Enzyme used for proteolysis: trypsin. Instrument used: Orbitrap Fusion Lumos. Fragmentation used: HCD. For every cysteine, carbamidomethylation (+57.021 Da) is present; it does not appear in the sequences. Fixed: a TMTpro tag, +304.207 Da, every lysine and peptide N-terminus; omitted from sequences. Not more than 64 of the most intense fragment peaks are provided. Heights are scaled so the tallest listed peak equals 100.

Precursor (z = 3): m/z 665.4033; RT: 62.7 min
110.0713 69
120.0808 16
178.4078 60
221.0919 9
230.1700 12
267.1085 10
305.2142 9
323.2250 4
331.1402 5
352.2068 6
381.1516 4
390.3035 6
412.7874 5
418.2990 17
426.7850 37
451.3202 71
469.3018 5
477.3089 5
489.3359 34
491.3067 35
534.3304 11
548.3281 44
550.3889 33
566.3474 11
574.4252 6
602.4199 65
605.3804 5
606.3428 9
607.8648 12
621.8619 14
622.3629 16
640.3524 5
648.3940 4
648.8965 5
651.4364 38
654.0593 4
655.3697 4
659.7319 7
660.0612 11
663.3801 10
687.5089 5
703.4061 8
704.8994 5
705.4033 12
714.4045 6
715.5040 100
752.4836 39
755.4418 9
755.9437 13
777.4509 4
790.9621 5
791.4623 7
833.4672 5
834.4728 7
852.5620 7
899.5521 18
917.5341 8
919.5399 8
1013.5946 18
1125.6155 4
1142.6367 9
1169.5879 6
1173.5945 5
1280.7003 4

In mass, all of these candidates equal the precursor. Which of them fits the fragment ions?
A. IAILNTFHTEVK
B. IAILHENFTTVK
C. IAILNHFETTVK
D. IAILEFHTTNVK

Option B: IAILHENFTTVK.

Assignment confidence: 99%
Labelled peaks: {"y1": 451.32, "y2": 550.39, "y3": 651.44, "y4": 752.48, "y5": 899.55, "y6": 1013.59, "y7": 1142.64, "y8++": 640.35, "b1": 418.30, "b2": 489.34, "b3": 602.42, "b4": 715.50, "b5": 852.56, "b5++": 426.79, "b6++": 491.31, "b7++": 548.33, "b8++": 621.86, "y7-NH3": 1125.62, "b9-H2O++": 663.38, "a1": 390.30, "a3": 574.43, "a4": 687.51, "parent-NH3+++": 659.73, "int. HE": 267.11, "int. HEN": 381.15, "imm. H": 110.07, "imm. F": 120.08, "cleaved tag": 305.21, "b8++ iso1": 622.36, "parent-NH3+++ iso1": 660.06}